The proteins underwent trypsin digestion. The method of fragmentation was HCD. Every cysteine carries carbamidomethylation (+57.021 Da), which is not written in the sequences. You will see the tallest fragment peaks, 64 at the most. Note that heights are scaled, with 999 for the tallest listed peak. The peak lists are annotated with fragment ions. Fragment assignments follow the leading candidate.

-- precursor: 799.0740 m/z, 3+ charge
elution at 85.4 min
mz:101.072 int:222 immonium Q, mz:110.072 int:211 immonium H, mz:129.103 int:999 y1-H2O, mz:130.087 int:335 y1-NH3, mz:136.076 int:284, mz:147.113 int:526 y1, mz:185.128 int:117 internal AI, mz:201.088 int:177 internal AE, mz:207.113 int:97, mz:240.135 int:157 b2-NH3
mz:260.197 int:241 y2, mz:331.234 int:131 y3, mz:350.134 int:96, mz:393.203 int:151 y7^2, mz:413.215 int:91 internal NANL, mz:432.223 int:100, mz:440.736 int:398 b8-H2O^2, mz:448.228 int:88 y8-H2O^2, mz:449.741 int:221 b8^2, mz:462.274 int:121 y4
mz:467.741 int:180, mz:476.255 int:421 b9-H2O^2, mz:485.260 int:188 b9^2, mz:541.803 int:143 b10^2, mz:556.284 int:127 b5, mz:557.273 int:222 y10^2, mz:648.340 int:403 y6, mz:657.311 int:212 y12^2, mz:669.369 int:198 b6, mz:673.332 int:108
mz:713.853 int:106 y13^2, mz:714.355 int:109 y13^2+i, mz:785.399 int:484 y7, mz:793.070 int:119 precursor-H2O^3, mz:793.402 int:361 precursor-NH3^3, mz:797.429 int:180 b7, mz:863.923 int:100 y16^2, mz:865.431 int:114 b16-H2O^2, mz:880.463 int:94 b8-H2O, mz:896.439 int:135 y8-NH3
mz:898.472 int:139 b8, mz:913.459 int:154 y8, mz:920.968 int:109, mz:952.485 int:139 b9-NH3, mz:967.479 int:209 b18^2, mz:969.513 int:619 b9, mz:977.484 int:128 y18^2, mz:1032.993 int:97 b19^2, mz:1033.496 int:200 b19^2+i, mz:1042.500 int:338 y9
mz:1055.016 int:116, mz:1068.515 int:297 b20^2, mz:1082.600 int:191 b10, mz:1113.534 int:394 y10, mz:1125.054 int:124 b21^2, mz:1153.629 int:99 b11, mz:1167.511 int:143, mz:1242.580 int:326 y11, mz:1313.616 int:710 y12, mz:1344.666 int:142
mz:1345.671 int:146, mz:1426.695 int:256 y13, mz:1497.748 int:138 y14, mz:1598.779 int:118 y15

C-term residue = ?
Lysine, i.e. K.

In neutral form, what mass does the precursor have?
2394.200 Da, the result of (m/z minus 1.00728) times 3.

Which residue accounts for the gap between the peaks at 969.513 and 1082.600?
The gap equals 113.087 and corresponds to leucine or isoleucine (L/I), which has a residue mass of 113.084.

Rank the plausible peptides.
1) KQNANLQTAIAEAEQHGEMALK: 99%